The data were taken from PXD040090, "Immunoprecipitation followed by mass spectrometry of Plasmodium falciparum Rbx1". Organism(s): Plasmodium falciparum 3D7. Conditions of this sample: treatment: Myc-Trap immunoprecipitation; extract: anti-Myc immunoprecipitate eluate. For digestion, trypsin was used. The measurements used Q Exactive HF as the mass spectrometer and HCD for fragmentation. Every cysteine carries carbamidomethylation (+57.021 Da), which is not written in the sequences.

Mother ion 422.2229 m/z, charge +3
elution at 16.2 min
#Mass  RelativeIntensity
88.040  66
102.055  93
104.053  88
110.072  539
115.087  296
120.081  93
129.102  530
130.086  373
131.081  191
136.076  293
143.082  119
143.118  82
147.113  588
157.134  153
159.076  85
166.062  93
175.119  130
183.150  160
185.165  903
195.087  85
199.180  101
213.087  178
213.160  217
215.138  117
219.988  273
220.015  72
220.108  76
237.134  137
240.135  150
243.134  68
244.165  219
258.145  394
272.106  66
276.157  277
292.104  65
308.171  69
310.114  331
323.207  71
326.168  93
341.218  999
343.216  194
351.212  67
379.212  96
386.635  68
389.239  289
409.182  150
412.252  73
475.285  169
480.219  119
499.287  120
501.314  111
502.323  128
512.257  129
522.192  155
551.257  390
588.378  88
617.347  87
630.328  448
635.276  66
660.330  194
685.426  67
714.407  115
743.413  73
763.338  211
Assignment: AAVHGDPDIIEK
Probability correct: 0.99
Not ruled out: nothing close
Elemental formula: C55H89N15O19
Precursor mass error: +0.8 ppm
Backbone bonds with an ion: 9 of 11
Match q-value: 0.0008
Protein: Malate:quinone oxidoreductase (PF3D7_0616800, C6KT09)
Position in protein: 340-351
Species: Plasmodium falciparum
Termini: one end was not made by the enzyme
Residues the ladder does not order: G5-D6
Fragment annotation: D immonium = 88.040; E immonium = 102.055; H immonium = 110.072; a(2) = 115.087; y(1)-H2O = 129.102; y(1)-NH3 = 130.086; b(2) = 143.082; y(1) = 147.113; y(2)-H2O = 258.145; y(2) = 276.157; internal AVH = 308.171; internal HGD = 310.114; internal PDI = 326.168; a(4) = 351.212; b(4) = 379.212; y(3) = 389.239; internal VHGD = 409.182; y(4) = 502.323; y(9) 2+ = 512.257; b(6) = 551.257; y(5) = 617.347; y(6) = 714.407; b(8) = 763.338